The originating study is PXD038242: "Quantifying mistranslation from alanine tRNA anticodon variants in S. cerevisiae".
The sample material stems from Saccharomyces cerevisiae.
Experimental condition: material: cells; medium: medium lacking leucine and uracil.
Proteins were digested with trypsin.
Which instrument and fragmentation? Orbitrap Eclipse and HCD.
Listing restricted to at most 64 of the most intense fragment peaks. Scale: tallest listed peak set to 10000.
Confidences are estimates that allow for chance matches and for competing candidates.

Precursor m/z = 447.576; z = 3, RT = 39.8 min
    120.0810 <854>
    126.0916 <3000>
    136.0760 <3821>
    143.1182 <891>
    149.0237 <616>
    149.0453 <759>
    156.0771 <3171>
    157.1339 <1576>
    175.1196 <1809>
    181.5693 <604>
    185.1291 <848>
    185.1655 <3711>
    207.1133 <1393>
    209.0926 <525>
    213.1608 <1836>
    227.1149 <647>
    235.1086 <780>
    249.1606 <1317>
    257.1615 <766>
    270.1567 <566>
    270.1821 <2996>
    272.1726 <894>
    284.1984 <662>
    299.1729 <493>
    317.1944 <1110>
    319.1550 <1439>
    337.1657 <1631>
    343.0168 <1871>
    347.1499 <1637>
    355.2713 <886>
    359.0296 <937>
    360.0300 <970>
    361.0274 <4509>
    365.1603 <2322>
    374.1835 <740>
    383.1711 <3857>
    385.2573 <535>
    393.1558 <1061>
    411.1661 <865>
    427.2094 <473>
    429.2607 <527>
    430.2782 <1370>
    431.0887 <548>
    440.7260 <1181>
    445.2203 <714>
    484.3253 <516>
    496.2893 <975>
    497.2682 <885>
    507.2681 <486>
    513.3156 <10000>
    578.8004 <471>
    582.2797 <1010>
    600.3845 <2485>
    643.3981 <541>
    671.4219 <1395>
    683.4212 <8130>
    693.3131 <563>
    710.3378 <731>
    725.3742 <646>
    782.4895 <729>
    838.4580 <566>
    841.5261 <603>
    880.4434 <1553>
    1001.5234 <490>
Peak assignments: y1 (156.0771) | y2 (227.1149) | y3 (374.1835) | y4 (445.2203) | y5 (582.2797) | y6 (710.3378) | y7 (880.4434) | y7 2+ (440.7260) | y8 2+ (497.2682) | y9 2+ (578.8004) | b2 (185.1291) | y4-H2O (427.2094) | y6-NH3 (693.3131) | a2 (157.1339) | F immonium (120.0810) | K(ac)-NH3 immonium (126.0916) | Y immonium (136.0760) | K(ac) immonium (143.1182)
Sequences that fit:
  IAYIK[Acetyl]QHAFAH [near certain, 99%]
Modified residues: acetylation on K5
Formula: C64H93N17O15
Measured neutral mass: 1339.706 Da
Specificity: one end was not made by the enzyme
Order not shown by the fragments: I1-A2